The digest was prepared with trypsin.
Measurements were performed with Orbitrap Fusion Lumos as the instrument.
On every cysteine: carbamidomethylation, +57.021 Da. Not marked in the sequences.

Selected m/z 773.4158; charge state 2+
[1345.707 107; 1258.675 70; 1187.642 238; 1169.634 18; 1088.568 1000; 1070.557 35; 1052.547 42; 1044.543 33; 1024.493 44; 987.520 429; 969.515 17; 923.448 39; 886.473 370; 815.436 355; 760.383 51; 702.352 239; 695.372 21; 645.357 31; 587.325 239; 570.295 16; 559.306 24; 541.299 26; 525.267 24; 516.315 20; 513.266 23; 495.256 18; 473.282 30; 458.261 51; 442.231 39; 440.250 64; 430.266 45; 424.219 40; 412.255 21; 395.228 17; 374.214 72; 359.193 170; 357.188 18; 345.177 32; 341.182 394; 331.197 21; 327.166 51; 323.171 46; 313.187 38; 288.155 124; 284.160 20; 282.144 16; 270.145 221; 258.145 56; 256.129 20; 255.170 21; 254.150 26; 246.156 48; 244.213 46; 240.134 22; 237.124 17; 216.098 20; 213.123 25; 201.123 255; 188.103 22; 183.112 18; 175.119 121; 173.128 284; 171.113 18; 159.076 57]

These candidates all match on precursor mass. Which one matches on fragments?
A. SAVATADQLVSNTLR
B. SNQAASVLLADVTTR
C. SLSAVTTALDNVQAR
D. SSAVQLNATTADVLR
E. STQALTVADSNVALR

It is C, SLSAVTTALDNVQAR.

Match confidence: 99%
Labelled peaks: 159.08 -> internal-SA, 171.11 -> internal-AV, 173.13 -> a2, 175.12 -> y1, 183.11 -> b2-H2O, 201.12 -> b2, 240.13 -> internal-SAV-H2O, 246.16 -> y2, 258.15 -> internal-SAV, 270.15 -> b3-H2O, 288.16 -> b3, 331.20 -> a4, 341.18 -> b4-H2O, 357.19 -> y3-NH3, 359.19 -> b4, 374.21 -> y3, 430.27 -> a5, 440.25 -> b5-H2O, 442.23 -> internal-LDNV, 458.26 -> b5, 473.28 -> y4, 541.30 -> b6-H2O, 559.31 -> b6, 570.30 -> y5-NH3, 587.33 -> y5, 702.35 -> y6, 815.44 -> y7, 886.47 -> y8, 969.52 -> y9-H2O, 987.52 -> y9, 1070.56 -> y10-H2O, 1088.57 -> y10, 1169.63 -> y11-H2O, 1187.64 -> y11, 1258.68 -> y12, 1345.71 -> y13